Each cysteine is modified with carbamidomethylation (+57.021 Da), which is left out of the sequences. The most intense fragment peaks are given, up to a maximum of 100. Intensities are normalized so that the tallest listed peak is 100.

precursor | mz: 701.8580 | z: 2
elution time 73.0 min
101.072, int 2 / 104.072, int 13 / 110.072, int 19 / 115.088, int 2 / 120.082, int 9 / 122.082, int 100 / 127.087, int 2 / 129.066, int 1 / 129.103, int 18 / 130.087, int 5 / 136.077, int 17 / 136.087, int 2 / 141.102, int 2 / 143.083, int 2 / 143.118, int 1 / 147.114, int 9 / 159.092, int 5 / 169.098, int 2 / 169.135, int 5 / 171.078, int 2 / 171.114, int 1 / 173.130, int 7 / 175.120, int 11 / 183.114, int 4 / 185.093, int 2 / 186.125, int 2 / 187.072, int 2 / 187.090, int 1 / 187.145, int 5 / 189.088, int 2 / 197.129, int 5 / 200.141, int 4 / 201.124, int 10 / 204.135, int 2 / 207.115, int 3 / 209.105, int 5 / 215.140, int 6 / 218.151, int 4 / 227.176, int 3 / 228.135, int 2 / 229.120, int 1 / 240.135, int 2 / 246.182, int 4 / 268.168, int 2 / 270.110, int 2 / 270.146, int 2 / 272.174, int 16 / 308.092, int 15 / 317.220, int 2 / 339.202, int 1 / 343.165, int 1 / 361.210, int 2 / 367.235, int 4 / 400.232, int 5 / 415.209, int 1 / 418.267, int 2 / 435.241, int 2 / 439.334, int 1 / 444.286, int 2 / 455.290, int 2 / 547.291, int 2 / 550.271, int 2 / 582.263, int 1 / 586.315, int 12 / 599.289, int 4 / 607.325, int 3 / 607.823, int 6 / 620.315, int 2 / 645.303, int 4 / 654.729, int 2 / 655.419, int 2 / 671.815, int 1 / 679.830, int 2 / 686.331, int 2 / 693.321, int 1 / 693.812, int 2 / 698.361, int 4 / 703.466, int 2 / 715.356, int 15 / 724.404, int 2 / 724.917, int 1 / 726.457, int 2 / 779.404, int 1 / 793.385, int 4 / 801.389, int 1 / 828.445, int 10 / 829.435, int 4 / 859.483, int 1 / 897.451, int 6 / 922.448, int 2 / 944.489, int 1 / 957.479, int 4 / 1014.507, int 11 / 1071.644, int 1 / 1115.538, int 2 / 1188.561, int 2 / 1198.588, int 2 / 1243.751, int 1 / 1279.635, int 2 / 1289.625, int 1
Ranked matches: {"ISSTGEIEWQPR": 0.99}
Elemental formula: C61H95N17O21; Precursor mass error: +9.0 ppm; Intensity explained: 25%; Measured neutral mass: 1401.701 Da; Residues the ladder does not order: none
Assignments:
y1: 175.120
y2: 272.174
y3: 400.232
y4: 586.315
y5: 715.356
y6: 828.445
y7: 957.479
y8: 1014.507
y9: 1115.538
y11: 1289.625
y11 2+: 645.303
b2: 201.124
b2-H2O: 183.114
b3-H2O: 270.146
a2: 173.130
Imm-Q: 101.072
Imm-W: 159.092

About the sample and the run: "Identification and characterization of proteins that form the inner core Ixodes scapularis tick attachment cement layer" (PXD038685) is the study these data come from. The study's record names Ixodes scapularis and Oryctolagus cuniculus. Digestion was done with trypsin. Spectra were acquired on Q Exactive HF.